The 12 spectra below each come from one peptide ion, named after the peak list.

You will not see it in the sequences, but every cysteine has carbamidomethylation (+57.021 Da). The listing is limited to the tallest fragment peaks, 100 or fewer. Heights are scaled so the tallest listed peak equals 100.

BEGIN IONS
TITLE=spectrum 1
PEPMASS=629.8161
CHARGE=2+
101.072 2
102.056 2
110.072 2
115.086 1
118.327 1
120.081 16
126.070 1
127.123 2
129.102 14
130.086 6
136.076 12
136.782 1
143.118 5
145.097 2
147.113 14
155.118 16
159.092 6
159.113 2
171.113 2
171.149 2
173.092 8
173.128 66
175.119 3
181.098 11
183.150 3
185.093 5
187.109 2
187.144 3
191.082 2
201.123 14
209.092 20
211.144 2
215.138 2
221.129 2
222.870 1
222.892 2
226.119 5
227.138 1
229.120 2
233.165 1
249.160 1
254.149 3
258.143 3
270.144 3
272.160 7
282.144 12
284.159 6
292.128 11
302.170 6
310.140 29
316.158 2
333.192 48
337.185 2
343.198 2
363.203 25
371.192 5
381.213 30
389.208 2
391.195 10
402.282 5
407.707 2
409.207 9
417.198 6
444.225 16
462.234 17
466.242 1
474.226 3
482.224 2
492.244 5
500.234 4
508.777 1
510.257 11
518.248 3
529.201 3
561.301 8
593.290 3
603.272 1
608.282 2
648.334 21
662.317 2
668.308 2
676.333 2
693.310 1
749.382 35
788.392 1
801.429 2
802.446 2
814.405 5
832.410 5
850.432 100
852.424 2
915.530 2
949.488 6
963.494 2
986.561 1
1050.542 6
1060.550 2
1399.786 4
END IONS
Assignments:
- y1, 147.113
- y2, 333.192
- y3, 462.234
- y4, 561.301
- y5, 648.334
- y6, 749.382
- y7, 850.432
- y8, 949.488
- y9, 1050.542
- b2, 209.092
- b3, 310.140
- b4, 409.207
- b5, 510.257
- y1-H2O, 129.102
- y1-NH3, 130.086
- y3-H2O, 444.225
- y5-NH3++, 316.158
- y7-H2O, 832.410
- y8-H2O++, 466.242
- b2-H2O, 191.082
- b3-H2O, 292.128
- b4-H2O, 391.195
- b5-H2O, 492.244
- b6-H2O, 593.290
- a2, 181.098
- a3, 282.144
- a4, 381.213
- int. SV-CO, 159.113
- int. TV-CO, 173.128
- int. SV, 187.109
- int. TV, 201.123
- int. VE, 229.120
- int. TVT-H2O, 284.159
- int. TVT, 302.170
- int. TSVE, 417.198
- immonium Q, 101.072
- immonium E, 102.056
- immonium W, 159.092
Rank 1: [Gln->pyro-Glu]-QPTVTTSVEWK - good, 90%
Monoisotopic mass: 1257.6241 Da

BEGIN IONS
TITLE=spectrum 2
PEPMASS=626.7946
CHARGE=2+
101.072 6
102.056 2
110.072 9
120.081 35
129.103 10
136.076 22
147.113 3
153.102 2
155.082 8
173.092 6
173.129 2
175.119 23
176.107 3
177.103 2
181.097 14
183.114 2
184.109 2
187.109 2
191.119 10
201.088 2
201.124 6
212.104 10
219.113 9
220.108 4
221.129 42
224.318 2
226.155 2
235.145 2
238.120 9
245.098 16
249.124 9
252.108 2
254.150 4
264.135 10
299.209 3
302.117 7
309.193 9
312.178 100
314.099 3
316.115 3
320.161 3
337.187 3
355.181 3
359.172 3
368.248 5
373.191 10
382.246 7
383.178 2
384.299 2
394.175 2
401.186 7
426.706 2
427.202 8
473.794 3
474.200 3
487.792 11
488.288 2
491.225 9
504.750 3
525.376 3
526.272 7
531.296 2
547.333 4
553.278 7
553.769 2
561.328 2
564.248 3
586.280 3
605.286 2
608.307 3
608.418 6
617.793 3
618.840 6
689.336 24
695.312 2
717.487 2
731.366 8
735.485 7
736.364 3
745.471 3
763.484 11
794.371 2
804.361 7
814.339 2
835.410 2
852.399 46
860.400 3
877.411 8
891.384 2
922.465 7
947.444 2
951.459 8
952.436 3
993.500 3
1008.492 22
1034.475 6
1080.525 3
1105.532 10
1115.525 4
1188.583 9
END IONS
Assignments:
- y1, 175.119
- y4, 531.296
- y6, 731.366
- y7, 860.400
- y8, 947.444
- y9, 1034.475
- b2, 219.113
- a2, 191.119
- p-H2O++, 617.793
- immonium E, 102.056
- immonium F, 120.081
Rank 1: FASSEAENLER - good, 90%
Monoisotopic mass: 1251.5731 Da

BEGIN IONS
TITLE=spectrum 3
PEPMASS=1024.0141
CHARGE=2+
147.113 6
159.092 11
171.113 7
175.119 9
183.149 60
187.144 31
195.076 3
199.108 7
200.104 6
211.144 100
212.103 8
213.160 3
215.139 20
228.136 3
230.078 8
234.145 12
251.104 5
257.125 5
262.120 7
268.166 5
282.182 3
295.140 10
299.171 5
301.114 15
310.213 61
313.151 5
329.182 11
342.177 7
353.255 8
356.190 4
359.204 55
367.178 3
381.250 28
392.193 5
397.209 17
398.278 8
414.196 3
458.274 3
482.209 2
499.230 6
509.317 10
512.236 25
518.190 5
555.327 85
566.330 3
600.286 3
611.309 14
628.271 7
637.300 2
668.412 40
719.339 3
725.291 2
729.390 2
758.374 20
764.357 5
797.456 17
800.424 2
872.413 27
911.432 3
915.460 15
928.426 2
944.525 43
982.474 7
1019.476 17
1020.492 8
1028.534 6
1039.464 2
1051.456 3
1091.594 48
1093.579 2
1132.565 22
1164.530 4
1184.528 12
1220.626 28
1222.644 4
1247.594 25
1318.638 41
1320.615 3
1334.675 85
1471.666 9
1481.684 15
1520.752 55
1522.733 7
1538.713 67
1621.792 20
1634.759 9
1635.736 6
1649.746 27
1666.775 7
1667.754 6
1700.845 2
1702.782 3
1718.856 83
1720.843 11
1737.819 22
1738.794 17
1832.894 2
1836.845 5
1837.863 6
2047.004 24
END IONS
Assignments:
- y1, 147.113
- y2, 234.145
- y3, 397.209
- y4, 512.236
- y5, 611.309
- y6, 758.374
- y7, 872.413
- y8, 1019.476
- y9, 1132.565
- y10, 1247.594
- y11, 1318.638
- y12, 1481.684
- y13, 1538.713
- y14, 1666.775
- y15, 1737.819
- b2, 211.144
- b3, 310.213
- b4, 381.250
- b5, 509.317
- b6, 566.330
- b7, 729.390
- b8, 800.424
- b9, 915.460
- b10, 1028.534
- y14-NH3, 1649.746
- a2, 183.149
- a4, 353.255
- int. VA, 171.113
- int. AQ, 200.104
- int. LV, 213.160
- int. YS, 251.104
- int. AQG, 257.125
- int. FN, 262.120
- int. VAQ, 299.171
- int. VAQG, 356.190
Rank 1: PLVAQGYADLFNFVDYSK - firm, 99%
Monoisotopic mass: 2046.0098 Da

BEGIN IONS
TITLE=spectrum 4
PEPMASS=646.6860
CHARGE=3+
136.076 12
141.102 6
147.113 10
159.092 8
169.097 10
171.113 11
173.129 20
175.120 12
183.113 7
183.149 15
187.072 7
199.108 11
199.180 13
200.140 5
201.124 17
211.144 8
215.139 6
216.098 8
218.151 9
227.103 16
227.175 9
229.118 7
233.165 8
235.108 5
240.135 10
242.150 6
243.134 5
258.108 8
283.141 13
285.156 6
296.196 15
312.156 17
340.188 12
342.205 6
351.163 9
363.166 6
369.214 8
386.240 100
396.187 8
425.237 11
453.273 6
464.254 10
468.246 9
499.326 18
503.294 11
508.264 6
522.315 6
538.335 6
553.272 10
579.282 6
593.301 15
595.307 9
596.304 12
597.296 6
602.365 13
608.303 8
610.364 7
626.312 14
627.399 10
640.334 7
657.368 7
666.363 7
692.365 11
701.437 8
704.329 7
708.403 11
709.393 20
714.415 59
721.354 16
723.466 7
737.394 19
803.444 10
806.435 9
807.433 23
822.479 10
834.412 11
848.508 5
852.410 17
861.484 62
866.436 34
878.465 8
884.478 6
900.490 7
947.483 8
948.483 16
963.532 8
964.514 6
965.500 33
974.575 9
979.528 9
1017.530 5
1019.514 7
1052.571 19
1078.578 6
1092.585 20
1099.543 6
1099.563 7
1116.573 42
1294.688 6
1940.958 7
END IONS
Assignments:
- y1, 147.113
- y4, 464.254
- y5, 593.301
- y6, 721.354
- y8, 948.483
- y9, 1019.514
- y10, 1116.573
- y16++, 884.478
- b2, 171.113
- b3, 285.156
- b6, 596.304
- b7, 709.393
- b8, 822.479
- y6-NH3, 704.329
- y10-CH4SO, 1052.571
- y10-NH3, 1099.543
- b6-NH3, 579.282
- b7-NH3, 692.365
Rank 1: LGNPVDLLPANLQEIGM[Oxidation]K - firm, 99%
Monoisotopic mass: 1937.0292 Da

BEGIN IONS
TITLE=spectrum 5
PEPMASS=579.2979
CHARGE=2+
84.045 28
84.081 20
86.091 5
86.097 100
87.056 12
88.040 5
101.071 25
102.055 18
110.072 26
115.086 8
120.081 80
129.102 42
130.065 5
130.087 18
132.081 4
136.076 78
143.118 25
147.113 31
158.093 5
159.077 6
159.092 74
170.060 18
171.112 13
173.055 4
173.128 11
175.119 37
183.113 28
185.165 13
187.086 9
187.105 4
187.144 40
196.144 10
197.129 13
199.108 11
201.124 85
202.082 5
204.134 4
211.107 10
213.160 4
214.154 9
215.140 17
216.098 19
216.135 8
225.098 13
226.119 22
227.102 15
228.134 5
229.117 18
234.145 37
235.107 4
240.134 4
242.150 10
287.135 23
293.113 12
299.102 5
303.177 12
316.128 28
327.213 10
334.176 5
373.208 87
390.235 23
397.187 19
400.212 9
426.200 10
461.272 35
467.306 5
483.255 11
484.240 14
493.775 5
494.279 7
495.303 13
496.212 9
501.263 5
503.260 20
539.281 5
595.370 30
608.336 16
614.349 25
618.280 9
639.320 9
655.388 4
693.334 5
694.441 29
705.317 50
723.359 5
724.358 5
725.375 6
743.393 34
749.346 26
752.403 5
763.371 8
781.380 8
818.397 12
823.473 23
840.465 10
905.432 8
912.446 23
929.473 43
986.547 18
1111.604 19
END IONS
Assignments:
- y1, 147.113
- y3, 373.208
- y4, 501.263
- y5, 614.349
- y6, 743.393
- y7, 929.473
- b2, 229.117
- y1-H2O, 129.102
- y1-NH3, 130.087
- y4-H2O, 483.255
- y4-NH3, 484.240
- y6-H2O, 725.375
- y7-NH3, 912.446
- b2-H2O, 211.107
- b3-H2O, 397.187
- b5-H2O, 639.320
- a1, 102.055
- a2, 201.124
- immonium E-H2O, 84.045
- immonium K-NH3, 84.081
- immonium L/I, 86.097
- immonium Q, 101.071
- immonium W, 159.092
Rank 1: EVWEIQPEK - firm, 99%
Monoisotopic mass: 1156.5764 Da

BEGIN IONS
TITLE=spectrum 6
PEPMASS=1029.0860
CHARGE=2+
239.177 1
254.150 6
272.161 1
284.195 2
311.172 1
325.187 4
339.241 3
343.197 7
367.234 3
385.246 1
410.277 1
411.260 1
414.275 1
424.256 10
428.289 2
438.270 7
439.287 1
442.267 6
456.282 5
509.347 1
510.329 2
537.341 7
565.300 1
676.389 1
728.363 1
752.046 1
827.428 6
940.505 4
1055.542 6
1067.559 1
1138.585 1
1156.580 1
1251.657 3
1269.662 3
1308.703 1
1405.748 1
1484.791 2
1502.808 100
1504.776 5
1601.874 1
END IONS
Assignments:
- y6, 676.389
- y9, 1067.559
- y11, 1308.703
- y12, 1405.748
- y13, 1502.808
- y14, 1601.874
- b3, 272.161
- b4, 385.246
- b5, 456.282
- y13-H2O, 1484.791
- b3-H2O, 254.150
- b4-H2O, 367.234
- b5-H2O, 438.270
- b6-H2O, 537.341
- a5, 428.289
- int. IAV, 284.195
- int. GTIA, 343.197
- int. PPQLE, 565.300
- int. PPQLEY, 728.363
Rank 1: LGTIAVPPQLEYVIDTISK - good, 90%
Monoisotopic mass: 2056.1456 Da

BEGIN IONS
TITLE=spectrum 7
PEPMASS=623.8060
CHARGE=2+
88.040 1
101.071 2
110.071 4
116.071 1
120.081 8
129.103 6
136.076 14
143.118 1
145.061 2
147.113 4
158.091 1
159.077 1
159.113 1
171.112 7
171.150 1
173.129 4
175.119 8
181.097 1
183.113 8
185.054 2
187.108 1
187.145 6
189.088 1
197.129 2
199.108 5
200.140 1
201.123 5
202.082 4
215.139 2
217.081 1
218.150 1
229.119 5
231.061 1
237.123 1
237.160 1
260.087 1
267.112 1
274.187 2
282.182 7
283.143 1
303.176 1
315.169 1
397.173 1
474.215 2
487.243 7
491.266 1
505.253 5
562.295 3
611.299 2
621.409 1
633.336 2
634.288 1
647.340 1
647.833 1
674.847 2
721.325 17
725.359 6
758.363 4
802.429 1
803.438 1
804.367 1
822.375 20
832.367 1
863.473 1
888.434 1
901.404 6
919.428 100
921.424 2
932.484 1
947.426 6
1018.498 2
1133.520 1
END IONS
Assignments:
- y1, 147.113
- y2, 218.150
- y4, 491.266
- y6, 721.325
- y10, 1133.520
- b2, 171.112
- y1-H2O, 129.103
- y2-H2O, 200.140
- y2-NH3, 201.123
- a2, 143.118
- immonium D, 88.040
- immonium Q, 101.071
Rank 1: LGVQQDDSWAK - good, 90%
Monoisotopic mass: 1245.5990 Da

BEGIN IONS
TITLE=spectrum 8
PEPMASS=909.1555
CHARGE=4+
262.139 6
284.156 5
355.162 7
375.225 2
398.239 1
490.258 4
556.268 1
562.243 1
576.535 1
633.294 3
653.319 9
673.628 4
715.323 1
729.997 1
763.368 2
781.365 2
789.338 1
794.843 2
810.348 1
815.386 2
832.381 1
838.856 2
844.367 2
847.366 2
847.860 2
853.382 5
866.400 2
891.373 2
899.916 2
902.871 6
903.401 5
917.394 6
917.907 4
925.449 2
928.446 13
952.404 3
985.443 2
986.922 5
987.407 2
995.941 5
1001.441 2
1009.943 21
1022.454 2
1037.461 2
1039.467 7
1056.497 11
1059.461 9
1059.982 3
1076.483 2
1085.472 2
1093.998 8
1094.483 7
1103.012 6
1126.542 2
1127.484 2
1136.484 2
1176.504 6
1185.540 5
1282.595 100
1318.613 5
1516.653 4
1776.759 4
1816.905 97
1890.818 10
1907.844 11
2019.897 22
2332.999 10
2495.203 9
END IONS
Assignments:
- y2, 262.139
- y3, 375.225
- y4, 490.258
- y5, 653.319
- y6, 781.365
- y7, 928.446
- y8, 1056.497
- y9, 1185.540
- y10, 1282.595
- y11++, 715.323
- y12, 1516.653
- b17++, 853.382
- b18++, 917.394
- b19, 1890.818
- b20++, 1009.943
- b20+++, 673.628
- b21++, 1059.461
- b22++, 1103.012
- b23++, 1176.504
- y6-H2O, 763.368
- y8-NH3, 1039.467
- y10-NH3++, 633.294
- b3-H2O, 284.156
- b17-H2O++, 844.367
- b20-NH3++, 1001.441
- b22-H2O++, 1093.998
- b22-NH3++, 1094.483
- int. PEQ, 355.162
Rank 1: LTSEGEGGSGHDAHQLEQGQVSM[Oxidation]PEQFQYDIDK - good, 90%
Monoisotopic mass: 3632.5961 Da

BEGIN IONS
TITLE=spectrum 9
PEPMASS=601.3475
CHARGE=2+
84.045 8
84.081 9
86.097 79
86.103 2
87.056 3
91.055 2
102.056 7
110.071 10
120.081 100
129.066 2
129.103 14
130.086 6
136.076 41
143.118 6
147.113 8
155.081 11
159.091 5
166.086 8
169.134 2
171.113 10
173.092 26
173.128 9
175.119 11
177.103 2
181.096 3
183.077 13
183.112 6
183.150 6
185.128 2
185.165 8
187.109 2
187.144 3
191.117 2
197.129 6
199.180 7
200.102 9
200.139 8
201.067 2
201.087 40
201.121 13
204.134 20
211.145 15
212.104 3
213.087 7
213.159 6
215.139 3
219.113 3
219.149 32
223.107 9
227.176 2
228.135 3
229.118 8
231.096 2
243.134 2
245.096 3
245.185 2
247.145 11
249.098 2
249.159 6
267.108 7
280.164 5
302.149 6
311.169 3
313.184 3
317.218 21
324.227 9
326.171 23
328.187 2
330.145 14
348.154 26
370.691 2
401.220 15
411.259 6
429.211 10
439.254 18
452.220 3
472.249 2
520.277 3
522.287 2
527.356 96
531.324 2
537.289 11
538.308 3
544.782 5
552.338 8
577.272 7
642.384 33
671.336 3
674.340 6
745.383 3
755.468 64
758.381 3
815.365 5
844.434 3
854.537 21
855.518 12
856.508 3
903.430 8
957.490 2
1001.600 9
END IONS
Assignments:
- y1, 147.113
- y2, 204.134
- y3, 317.218
- y5, 527.356
- y6, 642.384
- y7, 755.468
- y8, 854.537
- y9, 1001.600
- b2, 201.087
- b3, 348.154
- y1-H2O, 129.103
- y1-NH3, 130.086
- y2-NH3, 187.109
- y6-NH3++, 313.184
- b2-H2O, 183.077
- b3-H2O, 330.145
- b4-H2O, 429.211
- a1, 102.056
- a2, 173.092
- int. IG-CO, 143.118
- int. IG, 171.113
- int. PL-CO, 183.150
- int. VI-CO, 185.165
- int. AF-CO, 191.117
- int. LI-CO, 199.180
- int. PL, 211.145
- int. DP, 213.087
- int. VI, 213.159
- int. AF, 219.113
- int. FV-CO, 219.149
- int. LI, 227.176
- int. ID, 229.118
- int. FV, 247.145
- int. PLI, 324.227
- int. IDP, 326.171
- int. VID, 328.187
- int. IDPL, 439.254
- immonium E-H2O, 84.045
- immonium K-NH3, 84.081
- immonium L/I, 86.097
- immonium F, 120.081
Rank 1: EAFVIDPLIGK - firm, 99%
Monoisotopic mass: 1200.6754 Da

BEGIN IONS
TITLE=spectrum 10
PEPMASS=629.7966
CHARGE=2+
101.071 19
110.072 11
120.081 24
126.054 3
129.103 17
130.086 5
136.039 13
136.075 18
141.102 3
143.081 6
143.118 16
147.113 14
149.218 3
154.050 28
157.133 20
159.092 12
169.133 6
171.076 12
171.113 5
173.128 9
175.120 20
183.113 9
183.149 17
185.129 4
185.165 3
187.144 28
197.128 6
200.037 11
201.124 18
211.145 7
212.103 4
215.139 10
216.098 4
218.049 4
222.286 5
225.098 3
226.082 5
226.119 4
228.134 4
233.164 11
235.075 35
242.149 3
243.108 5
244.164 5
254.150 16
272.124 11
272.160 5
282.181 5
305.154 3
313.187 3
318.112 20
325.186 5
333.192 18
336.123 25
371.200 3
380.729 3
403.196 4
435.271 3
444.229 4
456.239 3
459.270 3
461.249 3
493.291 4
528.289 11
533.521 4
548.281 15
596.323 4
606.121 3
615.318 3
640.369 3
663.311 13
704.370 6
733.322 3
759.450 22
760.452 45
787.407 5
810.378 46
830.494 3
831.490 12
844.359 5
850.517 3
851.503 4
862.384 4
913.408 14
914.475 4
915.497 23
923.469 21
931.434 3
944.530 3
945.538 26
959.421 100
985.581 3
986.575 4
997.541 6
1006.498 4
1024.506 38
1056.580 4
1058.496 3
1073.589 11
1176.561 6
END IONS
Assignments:
- y1, 147.113
- y2, 333.192
- y3, 461.249
- y4, 548.281
- y5, 663.311
- y6, 810.378
- y7, 923.469
- y8, 1024.506
- b2, 235.075
- b3, 336.123
- y1-H2O, 129.103
- y1-NH3, 130.086
- y3-NH3, 444.229
- y8-H2O, 1006.498
- b2-CH4SO, 171.076
- b3-CH4SO, 272.124
- b3-H2O, 318.112
- immonium Q, 101.071
- immonium F, 120.081
- immonium W, 159.092
Rank 1: SM[Oxidation]TLFDSQWK - good, 90%
Monoisotopic mass: 1257.5700 Da

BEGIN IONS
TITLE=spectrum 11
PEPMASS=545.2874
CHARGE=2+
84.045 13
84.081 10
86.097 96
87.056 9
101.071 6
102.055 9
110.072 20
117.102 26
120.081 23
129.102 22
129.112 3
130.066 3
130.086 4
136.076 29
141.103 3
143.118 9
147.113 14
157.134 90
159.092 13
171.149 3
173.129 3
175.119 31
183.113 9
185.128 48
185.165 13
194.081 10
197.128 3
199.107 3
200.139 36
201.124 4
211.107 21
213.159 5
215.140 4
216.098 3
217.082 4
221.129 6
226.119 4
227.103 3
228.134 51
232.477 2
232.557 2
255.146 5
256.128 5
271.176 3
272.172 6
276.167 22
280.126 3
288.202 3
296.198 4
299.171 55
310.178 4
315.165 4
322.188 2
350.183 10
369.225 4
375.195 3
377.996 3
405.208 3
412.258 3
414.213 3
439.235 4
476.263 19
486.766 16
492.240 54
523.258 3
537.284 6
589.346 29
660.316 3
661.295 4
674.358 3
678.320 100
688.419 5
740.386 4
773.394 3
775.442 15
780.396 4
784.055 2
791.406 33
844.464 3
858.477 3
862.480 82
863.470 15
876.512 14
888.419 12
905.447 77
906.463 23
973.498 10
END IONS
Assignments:
- y1, 175.119
- y2, 276.167
- y3, 405.208
- y4, 492.240
- y5, 678.320
- y6, 791.406
- y7, 905.447
- b2, 185.128
- b3, 299.171
- b4, 412.258
- y5-H2O, 660.316
- y5-NH3, 661.295
- y6-H2O, 773.394
- y7-NH3, 888.419
- a2, 157.134
- a3, 271.176
- int. IN-CO, 200.139
- int. SE, 217.082
- int. IN, 228.134
- int. NLW, 414.213
- immonium E-H2O, 84.045
- immonium L/I, 86.097
- immonium N, 87.056
- immonium E, 102.055
- immonium R, 129.112
- immonium W, 159.092
Rank 1: AINLWSETR - firm, 99%
Monoisotopic mass: 1088.5615 Da

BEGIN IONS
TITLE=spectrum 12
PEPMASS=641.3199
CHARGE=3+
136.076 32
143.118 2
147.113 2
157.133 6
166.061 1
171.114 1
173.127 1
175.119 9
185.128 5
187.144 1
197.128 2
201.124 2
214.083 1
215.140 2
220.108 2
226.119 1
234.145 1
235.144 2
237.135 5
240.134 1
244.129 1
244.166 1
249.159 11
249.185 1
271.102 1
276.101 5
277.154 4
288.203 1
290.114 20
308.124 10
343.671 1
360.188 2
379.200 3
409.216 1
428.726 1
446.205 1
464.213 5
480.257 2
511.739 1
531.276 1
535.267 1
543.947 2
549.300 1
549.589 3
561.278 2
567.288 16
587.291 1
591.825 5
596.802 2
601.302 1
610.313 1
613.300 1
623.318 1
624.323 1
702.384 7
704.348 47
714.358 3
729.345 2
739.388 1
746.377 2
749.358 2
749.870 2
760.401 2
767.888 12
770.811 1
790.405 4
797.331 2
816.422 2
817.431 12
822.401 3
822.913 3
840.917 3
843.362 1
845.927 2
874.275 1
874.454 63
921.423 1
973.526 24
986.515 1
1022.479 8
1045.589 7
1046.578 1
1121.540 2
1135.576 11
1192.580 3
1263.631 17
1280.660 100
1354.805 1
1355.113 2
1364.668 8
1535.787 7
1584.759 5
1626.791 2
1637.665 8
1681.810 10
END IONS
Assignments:
- y1, 175.119
- y6++, 360.188
- y8, 921.423
- y9, 1022.479
- y9++, 511.739
- y10, 1121.540
- y10++, 561.278
- y11, 1192.580
- y11++, 596.802
- y12, 1263.631
- y13, 1364.668
- y14++, 739.388
- y15++, 767.888
- y16++, 817.431
- y17++, 845.927
- y12-H2O++, 623.318
- b3-H2O, 214.083
- b4-H2O, 271.102
Rank 1: GSSGVGLTAAVTSDKETGER - good, 90%
Monoisotopic mass: 1920.9389 Da

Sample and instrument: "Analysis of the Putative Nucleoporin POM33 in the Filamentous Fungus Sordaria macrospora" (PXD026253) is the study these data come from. Organism(s): Sordaria macrospora. Mycelium grown 3 d in liquid BMM; anti-TagRFP-T immunoprecipitation on Protein G Dynabeads; SDS-PAGE, lanes cut into 4 pieces, tryptic in-gel digestion, C18 StageTips; nanoLC C18 94 min gradient, Q Exactive HF, top10 HCD DDA; MaxQuant LFQ. The digest was prepared with trypsin. Mass spectrometer: Q Exactive HF. Fragment m/z values are singly charged equivalents where a charge could be assigned, and as recorded otherwise.